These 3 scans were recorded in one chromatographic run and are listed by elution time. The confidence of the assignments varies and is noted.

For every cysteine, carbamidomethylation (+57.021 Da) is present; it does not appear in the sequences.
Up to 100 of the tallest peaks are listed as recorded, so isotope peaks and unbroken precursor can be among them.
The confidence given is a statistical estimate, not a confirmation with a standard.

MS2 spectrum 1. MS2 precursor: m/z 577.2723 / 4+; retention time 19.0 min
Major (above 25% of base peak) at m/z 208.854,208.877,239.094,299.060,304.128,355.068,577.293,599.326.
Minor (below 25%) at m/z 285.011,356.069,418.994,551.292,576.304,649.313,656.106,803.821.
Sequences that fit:
1. KYEDICPSTHNM(ox)NVPNVNR selected as M+2 | 55%
2. anything else | 45%
Neutral mass: 2305.060 Da (M+2 peak)
Peaks accounted for: 599.33 y5+, 649.31 b5+, 803.82 b13++

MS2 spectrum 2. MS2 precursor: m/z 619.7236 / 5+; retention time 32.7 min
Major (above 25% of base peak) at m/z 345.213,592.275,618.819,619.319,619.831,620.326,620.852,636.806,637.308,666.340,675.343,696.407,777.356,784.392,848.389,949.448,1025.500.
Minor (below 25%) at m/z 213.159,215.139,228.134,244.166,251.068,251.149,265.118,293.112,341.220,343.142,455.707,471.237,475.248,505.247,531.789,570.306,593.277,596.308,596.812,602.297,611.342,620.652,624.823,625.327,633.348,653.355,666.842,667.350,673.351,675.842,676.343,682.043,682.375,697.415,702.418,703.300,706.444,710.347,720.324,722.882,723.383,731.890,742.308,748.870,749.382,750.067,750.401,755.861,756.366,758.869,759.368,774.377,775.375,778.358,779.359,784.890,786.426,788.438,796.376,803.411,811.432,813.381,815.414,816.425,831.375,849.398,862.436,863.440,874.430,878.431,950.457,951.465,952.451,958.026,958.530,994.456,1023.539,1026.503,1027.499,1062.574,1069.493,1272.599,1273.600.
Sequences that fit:
1. ALVDHHIYLEGTLLKPNMVTAGQSCPTK selected as M+1 | 99%
Theoretical neutral mass: 3092.5787 Da | Neutral mass: 3093.582 Da (M+1 peak)
Peaks accounted for: 343.14 internal-PNM, 345.21 y3+, 471.24 internal-KPNM, 475.25 b8++, 505.25 y4+, 531.79 b9++, 592.28 y5+, 593.28 y5+ M+1, 596.31 b10++, 596.81 b10++ M+1, 624.82 b11++, 625.33 b11++ M+1, 666.34 b12-H2O++, 666.84 b12-H2O++ M+1, 673.35 b6+, 675.34 b12++, 675.84 b12++ M+1, 676.34 b12++ M+2, 703.30 y6-NH3+, 722.88 b13-H2O++, 723.38 b13-H2O++ M+1, 731.89 b13++, 777.36 y7+, 778.36 y7+ M+1, 779.36 y7+ M+2, 786.43 b7+, 788.44 b14++, 831.38 y8-NH3+, 848.39 y8+, 849.40 y8+ M+1, 949.45 y9+, 950.46 y9+ M+1, 951.47 y9+ M+2, 958.03 b17++, 958.53 b17++ M+1, 1023.54 b18++, 1062.57 b9+

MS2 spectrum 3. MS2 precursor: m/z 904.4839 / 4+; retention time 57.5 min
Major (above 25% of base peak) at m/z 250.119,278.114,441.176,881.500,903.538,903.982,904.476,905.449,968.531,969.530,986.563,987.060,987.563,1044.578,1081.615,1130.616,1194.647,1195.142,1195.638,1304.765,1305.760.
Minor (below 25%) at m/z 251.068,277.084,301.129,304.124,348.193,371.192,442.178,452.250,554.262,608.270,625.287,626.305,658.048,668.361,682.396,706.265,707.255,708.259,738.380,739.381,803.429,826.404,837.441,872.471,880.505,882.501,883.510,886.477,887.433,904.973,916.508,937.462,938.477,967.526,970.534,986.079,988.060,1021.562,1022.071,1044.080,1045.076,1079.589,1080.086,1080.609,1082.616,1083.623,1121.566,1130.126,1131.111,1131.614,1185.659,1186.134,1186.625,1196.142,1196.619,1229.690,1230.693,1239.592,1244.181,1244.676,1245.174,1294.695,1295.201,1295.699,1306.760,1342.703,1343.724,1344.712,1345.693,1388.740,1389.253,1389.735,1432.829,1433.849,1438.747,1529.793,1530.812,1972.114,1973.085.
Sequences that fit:
1. NYYIAIVSTTVETADPEAELKPALDLLGHVIEK selected as M+2 | 99%
Theoretical neutral mass: 3611.8974 Da | Neutral mass: 3613.906 Da (M+2 peak)
Peaks accounted for: 250.12 a2+, 278.11 b2+, 348.19 internal-YIA, 441.18 b3+, 442.18 b3+ M+1, 554.26 b4+, 608.27 b5-NH3+, 625.29 b5+, 658.05 y18+++, 668.36 internal-PEAELK, 682.40 y6+, 738.38 b6+, 739.38 b6+ M+1, 837.44 b7+, 903.98 precursor++++, 986.56 y18++, 987.06 y18++ M+1, 987.56 y18++ M+2, 988.06 y18++ M+3, 1044.08 y19++, 1044.58 y19++ M+1, 1045.08 y19++ M+2, 1079.59 y20++, 1080.09 y20++ M+1, 1130.13 y21++, 1186.13 y22-NH3++, 1194.65 y22++, 1195.14 y22++ M+1, 1195.64 y22++ M+2, 1196.14 y22++ M+3, 1244.18 y23++, 1244.68 y23++ M+1, 1245.17 y23++ M+2, 1294.70 y24++, 1295.20 y24++ M+1, 1295.70 y24++ M+2, 1304.77 y12+, 1305.76 y12+ M+1, 1306.76 y12+ M+2, 1388.74 y26++, 1389.25 y26++ M+1, 1432.83 y13+, 1972.11 y18+

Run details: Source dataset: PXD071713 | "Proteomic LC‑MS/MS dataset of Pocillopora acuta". Material from Pocillopora acuta was analysed. Experimental condition: material: whole larvae (pool of 10); time: stage 4 settler. The proteins had been digested by trypsin. Acquisition: HCD on Q Exactive HF.